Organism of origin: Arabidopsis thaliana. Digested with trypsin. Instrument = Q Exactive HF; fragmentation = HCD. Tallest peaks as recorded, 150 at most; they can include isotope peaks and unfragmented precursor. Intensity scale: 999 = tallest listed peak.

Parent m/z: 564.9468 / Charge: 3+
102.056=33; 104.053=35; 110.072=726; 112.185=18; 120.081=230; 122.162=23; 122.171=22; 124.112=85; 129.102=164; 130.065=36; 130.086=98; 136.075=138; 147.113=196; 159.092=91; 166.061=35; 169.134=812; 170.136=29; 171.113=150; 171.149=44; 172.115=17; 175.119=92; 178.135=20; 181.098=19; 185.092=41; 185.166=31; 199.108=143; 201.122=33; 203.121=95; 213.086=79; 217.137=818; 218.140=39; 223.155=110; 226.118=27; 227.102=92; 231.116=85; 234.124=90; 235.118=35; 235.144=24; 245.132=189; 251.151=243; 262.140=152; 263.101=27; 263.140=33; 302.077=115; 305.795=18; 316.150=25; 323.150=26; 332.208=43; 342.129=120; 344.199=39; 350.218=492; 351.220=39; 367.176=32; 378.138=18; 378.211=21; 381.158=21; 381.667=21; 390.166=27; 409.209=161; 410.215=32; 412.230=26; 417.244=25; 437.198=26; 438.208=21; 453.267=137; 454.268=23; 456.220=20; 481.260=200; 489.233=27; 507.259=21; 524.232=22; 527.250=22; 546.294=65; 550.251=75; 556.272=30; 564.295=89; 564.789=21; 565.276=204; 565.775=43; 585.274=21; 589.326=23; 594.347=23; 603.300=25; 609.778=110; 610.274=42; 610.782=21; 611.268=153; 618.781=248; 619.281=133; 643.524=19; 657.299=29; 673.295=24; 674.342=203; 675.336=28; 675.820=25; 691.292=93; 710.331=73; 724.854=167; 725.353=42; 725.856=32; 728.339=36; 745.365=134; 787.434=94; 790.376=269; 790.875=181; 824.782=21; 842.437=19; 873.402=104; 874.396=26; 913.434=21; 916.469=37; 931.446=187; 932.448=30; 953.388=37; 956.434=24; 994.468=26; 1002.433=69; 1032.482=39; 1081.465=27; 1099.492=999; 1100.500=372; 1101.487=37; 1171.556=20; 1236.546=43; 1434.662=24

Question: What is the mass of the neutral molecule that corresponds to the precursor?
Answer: In daltons, 1691.819, from (m/z − 1.00728) × 3.

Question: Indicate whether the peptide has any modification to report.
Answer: No.

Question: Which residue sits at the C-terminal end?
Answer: K, that is, lysine.

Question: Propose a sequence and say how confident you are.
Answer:
1) IMVLHPEYVSDFDK	99%

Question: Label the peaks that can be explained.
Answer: y1 at 147.113 | y2 at 262.140 | y3 at 409.209 | y4 at 524.232 | y5 at 611.268 | y6 at 710.331 | y7 at 873.402 | y7 2+ at 437.198 | y8 at 1002.433 | y9 at 1099.492 | y9 2+ at 550.251 | y10 at 1236.546 | y10 2+ at 618.781 | y12 2+ at 724.854 | y13 2+ at 790.376 | y13 3+ at 527.250 | b2 at 245.132 | b3 at 344.199 | b5 at 594.347 | y1-H2O at 129.102 | y1-NH3 at 130.086 | y9-H2O at 1081.465 | y10-H2O 2+ at 609.778 | a2 at 217.137 | internal PE-CO at 199.108 | internal MV-CO at 203.121 | internal LH-CO at 223.155 | internal PE at 227.102 | internal MV at 231.116 | internal HP at 235.118 | internal YV-CO at 235.144 | internal LH at 251.151 | internal DF at 263.101 | internal YV at 263.140 | internal VLH at 350.218 | internal PEY at 390.166 | internal MVLH at 481.260 | internal PEYV at 489.233 | internal PEYVSD at 691.292 | imm E at 102.056 | imm M at 104.053 | imm H at 110.072 | imm F at 120.081 | imm Y at 136.075 | a2 isotope at 218.140 | internal VLH isotope at 351.220 | y3 isotope at 410.215 | y10 2+ isotope at 619.281 | y12 2+ isotope at 725.353 | y12 2+ 2nd isotope at 725.856 | y13 2+ isotope at 790.875 | y9 isotope at 1100.500